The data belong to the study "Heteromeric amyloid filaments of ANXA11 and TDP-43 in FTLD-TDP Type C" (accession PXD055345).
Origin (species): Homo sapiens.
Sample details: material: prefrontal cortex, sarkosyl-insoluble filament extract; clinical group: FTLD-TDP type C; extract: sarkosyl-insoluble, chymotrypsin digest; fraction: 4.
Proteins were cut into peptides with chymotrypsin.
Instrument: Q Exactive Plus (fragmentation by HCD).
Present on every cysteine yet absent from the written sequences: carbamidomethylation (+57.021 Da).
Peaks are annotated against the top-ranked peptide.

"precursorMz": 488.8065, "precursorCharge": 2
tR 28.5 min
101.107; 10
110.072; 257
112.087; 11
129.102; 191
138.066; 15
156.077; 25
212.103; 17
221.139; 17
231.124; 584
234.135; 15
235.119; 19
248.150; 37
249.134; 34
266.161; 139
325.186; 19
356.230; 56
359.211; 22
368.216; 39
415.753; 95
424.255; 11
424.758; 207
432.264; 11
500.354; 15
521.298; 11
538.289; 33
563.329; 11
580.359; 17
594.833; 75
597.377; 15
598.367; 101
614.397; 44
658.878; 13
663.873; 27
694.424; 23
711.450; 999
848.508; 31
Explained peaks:
  101.107 a(1)
  110.072 imm H
  112.087 imm R-NH3
  212.103 internal PN
  235.119 internal HP
  248.150 b(2)-H2O
  249.134 b(2)-NH3
  266.161 b(2)
  325.186 internal PNI
  356.230 y(6)²⁺
  424.255 internal PNIV
  424.758 y(7)²⁺
  500.354 y(4)
  580.359 internal PNIVR
  597.377 y(5)-NH3
  614.397 y(5)
  694.424 y(6)-NH3
  711.450 y(6)
  848.508 y(7)
Plausible peptides:
1. KHPNIVRL | 0.99
Modifications: none; Theoretical neutral mass: 975.5978 Da; Precursor error: +0.7 ppm; Matched intensity: 60%; Cleavages seen: 4 of 7; Measured neutral mass: 975.598 Da; Order taken from the database: I5-L8